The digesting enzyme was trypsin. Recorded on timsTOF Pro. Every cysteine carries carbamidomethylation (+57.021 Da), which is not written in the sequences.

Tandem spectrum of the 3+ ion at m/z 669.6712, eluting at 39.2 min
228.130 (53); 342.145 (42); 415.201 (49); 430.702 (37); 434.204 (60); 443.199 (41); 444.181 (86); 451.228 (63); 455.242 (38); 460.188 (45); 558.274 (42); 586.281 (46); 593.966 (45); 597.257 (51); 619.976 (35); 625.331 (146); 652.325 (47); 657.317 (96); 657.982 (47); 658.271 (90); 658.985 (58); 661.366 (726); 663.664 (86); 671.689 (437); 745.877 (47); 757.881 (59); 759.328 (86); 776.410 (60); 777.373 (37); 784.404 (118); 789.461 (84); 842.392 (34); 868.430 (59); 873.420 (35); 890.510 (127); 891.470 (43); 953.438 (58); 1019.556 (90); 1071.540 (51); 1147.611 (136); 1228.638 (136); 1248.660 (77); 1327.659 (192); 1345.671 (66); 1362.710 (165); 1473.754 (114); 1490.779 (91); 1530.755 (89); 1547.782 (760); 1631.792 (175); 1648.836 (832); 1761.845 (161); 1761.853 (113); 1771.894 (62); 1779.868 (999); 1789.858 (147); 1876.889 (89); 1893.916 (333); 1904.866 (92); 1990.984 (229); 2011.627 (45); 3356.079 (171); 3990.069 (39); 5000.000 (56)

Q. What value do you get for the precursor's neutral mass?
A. Multiplying (m/z − 1.00728) by 3 gives a neutral mass of 2005.992 Da.

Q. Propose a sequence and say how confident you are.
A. {"LNMTGQNTQETKPLFER": "99%"}

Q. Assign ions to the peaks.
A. 1779.87 y15 | 1648.84 y14 | 1547.78 y13 | 661.37 y5 | 1893.92 y16 | 1631.79 y14-NH3 | 1362.71 y11 | 1147.61 y9 | 890.51 y7 | 1473.75 y12-NH3 | 1761.85 y15-H2O | 1490.78 y12 | 1019.56 y8 | 1876.89 y16-NH3 | 1530.76 y13-NH3 | 663.66 precursor-H2O+++ | 789.46 y6 | 1248.66 y10 | 1345.67 y11-NH3 | 451.23 y3 | 434.20 y3-NH3 | 228.13 b2 | 745.88 y12++ | 593.97 y15+++ | 342.15 b3-NH3 | 443.20 b4-NH3 | 842.39 b8-H2O